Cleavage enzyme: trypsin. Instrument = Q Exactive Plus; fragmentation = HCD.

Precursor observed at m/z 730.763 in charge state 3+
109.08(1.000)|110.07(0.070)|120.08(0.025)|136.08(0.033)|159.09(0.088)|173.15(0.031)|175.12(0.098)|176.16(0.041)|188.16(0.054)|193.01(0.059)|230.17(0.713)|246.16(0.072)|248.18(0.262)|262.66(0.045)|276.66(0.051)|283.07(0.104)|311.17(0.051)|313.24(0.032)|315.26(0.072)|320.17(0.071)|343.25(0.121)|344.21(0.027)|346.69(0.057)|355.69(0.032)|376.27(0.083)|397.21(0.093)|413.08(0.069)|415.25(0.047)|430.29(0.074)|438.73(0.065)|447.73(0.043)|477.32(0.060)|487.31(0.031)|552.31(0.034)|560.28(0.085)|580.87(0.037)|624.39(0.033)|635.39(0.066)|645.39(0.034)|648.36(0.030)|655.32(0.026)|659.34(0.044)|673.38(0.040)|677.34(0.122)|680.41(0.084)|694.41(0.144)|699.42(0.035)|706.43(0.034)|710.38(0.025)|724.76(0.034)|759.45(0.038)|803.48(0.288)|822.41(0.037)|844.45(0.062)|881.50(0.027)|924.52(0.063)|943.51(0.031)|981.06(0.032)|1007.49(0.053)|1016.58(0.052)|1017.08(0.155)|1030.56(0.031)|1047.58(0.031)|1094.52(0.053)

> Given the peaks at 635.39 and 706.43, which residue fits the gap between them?
A difference of 71.04 is observed; it matches alanine (A), residue mass 71.04.

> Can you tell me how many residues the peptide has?
The peptide is 15 residues long.

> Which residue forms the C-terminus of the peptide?
Lysine, K.

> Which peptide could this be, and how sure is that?
(+229.16)-LSGWGNVSK(+229.16)PAGTTK(+229.16)
Posterior probability: 99%

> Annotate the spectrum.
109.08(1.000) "unknown"|110.07(0.070) "unknown"|120.08(0.025) "unknown"|136.08(0.033) "unknown"|159.09(0.088) "imm(W)"|173.15(0.031) "unknown"|175.12(0.098) "unknown"|176.16(0.041) "unknown"|188.16(0.054) "unknown"|193.01(0.059) "unknown"|230.17(0.713) "intact tag"|246.16(0.072) "unknown"|248.18(0.262) "unknown"|262.66(0.045) "unknown"|276.66(0.051) "unknown"|283.07(0.104) "unknown"|311.17(0.051) "unknown"|313.24(0.032) "unknown"|315.26(0.072) "a1"|320.17(0.071) "unknown"|343.25(0.121) "b1"|344.21(0.027) "unknown"|346.69(0.057) "unknown"|355.69(0.032) "unknown"|376.27(0.083) "y1"|397.21(0.093) "unknown"|413.08(0.069) "unknown"|415.25(0.047) "unknown"|430.29(0.074) "b2"|438.73(0.065) "unknown"|447.73(0.043) "unknown"|477.32(0.060) "y2"|487.31(0.031) "b3"|552.31(0.034) "unknown"|560.28(0.085) "unknown"|580.87(0.037) "y7^2+"|624.39(0.033) "y8^2+"|635.39(0.066) "y4"|645.39(0.034) "a4"|648.36(0.030) "unknown"|655.32(0.026) "unknown"|659.34(0.044) "unknown"|673.38(0.040) "b4"|677.34(0.122) "unknown"|680.41(0.084) "unknown"|694.41(0.144) "b9^2+"|699.42(0.035) "unknown"|706.43(0.034) "y5"|710.38(0.025) "unknown"|724.76(0.034) "p-H2O^3+"|759.45(0.038) "y11^2+"|803.48(0.288) "y6"|822.41(0.037) "unknown"|844.45(0.062) "b6"|881.50(0.027) "unknown"|924.52(0.063) "y14^2+"|943.51(0.031) "b7"|981.06(0.032) "unknown"|1007.49(0.053) "unknown"|1016.58(0.052) "unknown"|1017.08(0.155) "unknown"|1030.56(0.031) "b8"|1047.58(0.031) "unknown"|1094.52(0.053) "unknown"

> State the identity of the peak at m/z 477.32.
The ion observed at m/z 477.32 is y2. It represents the last 2 residues (TK), charge 1+.

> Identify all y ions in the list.
y1, y2, y4, y5, y6, y7, y8, y11 and y14.

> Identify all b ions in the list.
b1, b2, b3, b4, b6, b7, b8 and b9.